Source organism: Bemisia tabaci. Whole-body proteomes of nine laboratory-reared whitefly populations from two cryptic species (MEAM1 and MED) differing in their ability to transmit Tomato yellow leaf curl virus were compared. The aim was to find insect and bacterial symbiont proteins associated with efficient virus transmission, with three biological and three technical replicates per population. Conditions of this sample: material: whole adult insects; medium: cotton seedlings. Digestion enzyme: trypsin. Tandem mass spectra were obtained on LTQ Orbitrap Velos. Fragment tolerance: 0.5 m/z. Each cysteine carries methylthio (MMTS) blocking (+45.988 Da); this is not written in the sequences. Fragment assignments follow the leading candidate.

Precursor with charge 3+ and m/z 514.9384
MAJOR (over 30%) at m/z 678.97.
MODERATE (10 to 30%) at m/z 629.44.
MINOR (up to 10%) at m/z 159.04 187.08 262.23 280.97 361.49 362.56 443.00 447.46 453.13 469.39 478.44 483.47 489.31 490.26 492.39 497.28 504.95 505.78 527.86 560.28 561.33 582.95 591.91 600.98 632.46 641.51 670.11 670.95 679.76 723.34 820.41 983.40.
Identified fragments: 262.23 y2 +SR, 489.31 y4 +QV, 560.28 y5 +A, 723.34 y6 +Y, 600.98 y11++, 629.44 y12++ +G, 678.97 y13++ +V, 187.08 b2 +SV, 820.41 b9, 983.40 b10 +Y, 492.39 b10++, 527.86 b11++ +A, 641.51 b13++ +QV, 159.04 a2, 490.26 y4 isotope, 561.33 y5 isotope
Matches:
  SVVGPHATAYAQVSR, 99%
Elemental formula: C67H107N21O21
Calculated mass: 1541.7950 Da
Error: -1.1 ppm
Share of listed intensity explained: 76%
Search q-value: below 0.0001
Taxon: Bemisia tabaci
Precursor neutral mass: 1541.793 Da
Stretches of unproven order: S1-V2, P5-A9, Q12-V13, S14-R15